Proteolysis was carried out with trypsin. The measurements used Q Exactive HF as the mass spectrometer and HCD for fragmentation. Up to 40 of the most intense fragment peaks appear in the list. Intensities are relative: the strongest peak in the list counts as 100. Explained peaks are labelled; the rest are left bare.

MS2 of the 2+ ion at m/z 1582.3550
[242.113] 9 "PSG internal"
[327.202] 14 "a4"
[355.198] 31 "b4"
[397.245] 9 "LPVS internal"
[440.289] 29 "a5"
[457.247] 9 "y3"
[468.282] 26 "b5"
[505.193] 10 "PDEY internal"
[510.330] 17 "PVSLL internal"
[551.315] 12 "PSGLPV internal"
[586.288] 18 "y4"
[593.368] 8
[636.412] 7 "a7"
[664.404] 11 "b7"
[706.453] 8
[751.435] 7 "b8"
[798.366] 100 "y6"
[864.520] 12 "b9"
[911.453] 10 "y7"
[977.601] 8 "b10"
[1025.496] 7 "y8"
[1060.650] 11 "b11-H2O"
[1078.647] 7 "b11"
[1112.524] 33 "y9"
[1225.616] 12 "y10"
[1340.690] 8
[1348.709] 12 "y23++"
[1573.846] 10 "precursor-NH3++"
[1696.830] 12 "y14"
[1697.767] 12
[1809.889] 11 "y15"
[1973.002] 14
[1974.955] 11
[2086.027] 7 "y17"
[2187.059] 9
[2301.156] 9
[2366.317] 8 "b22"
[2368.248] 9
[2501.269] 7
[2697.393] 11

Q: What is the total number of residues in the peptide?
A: Length: 28 residues.

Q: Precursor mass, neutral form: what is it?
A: The calculation (m/z − 1.00728) × 2 returns 3162.695 Da.

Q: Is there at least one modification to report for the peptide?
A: Modifications to report: none.

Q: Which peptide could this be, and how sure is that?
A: LPSGLPVSLLTLYLDNNKISNIPDEYFK
Posterior probability: 0.99
Close rivals: nothing close

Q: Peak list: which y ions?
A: y3, y4, y6, y7, y8, y9, y10, y14, y15, y17 and y23.

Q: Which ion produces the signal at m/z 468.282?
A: The signal at m/z 468.282 is annotated b5: the first 5 residues (LPSGL), charge 1+.